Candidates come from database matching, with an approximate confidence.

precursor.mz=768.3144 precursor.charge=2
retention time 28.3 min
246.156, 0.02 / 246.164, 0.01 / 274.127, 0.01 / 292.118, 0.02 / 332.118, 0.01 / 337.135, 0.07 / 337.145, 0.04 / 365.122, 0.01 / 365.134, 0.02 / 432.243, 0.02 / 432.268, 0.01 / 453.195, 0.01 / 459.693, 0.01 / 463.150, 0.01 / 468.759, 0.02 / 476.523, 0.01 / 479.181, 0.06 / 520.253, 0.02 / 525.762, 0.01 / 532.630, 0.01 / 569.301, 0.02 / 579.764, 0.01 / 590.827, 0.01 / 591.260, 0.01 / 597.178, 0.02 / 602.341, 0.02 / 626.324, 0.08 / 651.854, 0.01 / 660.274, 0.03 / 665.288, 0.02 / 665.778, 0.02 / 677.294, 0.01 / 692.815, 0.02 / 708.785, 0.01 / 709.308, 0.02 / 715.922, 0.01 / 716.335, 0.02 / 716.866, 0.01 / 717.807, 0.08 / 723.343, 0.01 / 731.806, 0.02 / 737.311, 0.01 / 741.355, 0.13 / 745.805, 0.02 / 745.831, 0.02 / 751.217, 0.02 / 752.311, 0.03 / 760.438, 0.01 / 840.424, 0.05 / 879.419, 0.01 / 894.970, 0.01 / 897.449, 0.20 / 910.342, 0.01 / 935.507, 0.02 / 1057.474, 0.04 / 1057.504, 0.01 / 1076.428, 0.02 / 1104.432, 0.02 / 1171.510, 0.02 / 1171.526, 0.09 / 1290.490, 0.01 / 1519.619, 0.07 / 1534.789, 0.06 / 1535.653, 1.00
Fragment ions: 246.156 = y2, 432.243 = y3, 569.301 = y4, 626.324 = y5, 741.355 = y6, 840.424 = y7, 897.449 = y8, 1057.474 = y9, 1171.510 = y10, 365.122 = b2, 479.181 = b3, 910.342 = b7, 1104.432 = b9, 1290.490 = b10, 723.343 = y6-18, 879.419 = y8-18, 337.135 = a2, 1535.653 = precursor
Proposed sequence: [+57.0215]-C[+57.0215]FNC[+57.0215]GVDGHWAR [0.75]; alternatively anything else [0.25]
Measured neutral mass: 1534.614 Da

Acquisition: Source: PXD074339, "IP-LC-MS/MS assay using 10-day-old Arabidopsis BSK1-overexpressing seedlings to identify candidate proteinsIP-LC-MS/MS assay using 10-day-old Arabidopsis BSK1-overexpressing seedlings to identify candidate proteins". Derived from Arabidopsis thaliana. Recorded for this sample: material: seedlings; time: 10 days; extract: anti-GFP immunoprecipitation. The enzyme used for digestion was trypsin. Fragment spectra were generated by CID and measured on timsTOF Pro.